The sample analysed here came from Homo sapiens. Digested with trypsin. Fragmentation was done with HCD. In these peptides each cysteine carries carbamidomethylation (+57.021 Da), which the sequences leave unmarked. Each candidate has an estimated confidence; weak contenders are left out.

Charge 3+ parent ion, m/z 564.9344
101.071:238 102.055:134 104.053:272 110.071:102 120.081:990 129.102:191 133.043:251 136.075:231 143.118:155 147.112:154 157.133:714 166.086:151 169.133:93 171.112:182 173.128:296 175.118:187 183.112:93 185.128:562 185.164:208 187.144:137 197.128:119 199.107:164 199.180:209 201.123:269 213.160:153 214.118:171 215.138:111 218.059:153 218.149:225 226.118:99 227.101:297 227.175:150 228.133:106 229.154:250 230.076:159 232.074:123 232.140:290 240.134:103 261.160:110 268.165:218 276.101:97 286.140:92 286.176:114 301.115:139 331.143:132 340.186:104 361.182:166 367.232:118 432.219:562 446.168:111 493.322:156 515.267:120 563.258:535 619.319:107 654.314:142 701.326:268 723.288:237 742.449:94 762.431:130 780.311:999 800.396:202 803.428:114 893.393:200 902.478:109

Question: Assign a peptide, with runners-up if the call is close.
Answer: ALACVADVLGCMAEGR
Chance of being right: 0.99

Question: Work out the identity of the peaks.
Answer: Imm-E at 102.06; Imm-M at 104.05; Imm-C(cam) at 133.04; a2 at 157.13; y1 at 175.12; b2 at 185.13; y2 at 232.14; int(VAD) at 286.14; int(ACV) at 331.14; y3 at 361.18; y4 at 432.22; int(CVAD) at 446.17; b5 at 515.27; y5 at 563.26; b7 at 701.33; y6 at 723.29; y7 at 780.31; b8 at 800.40; y8 at 893.39

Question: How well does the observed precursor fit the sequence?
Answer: Expected m/z 564.9337; deviation +1.2 ppm.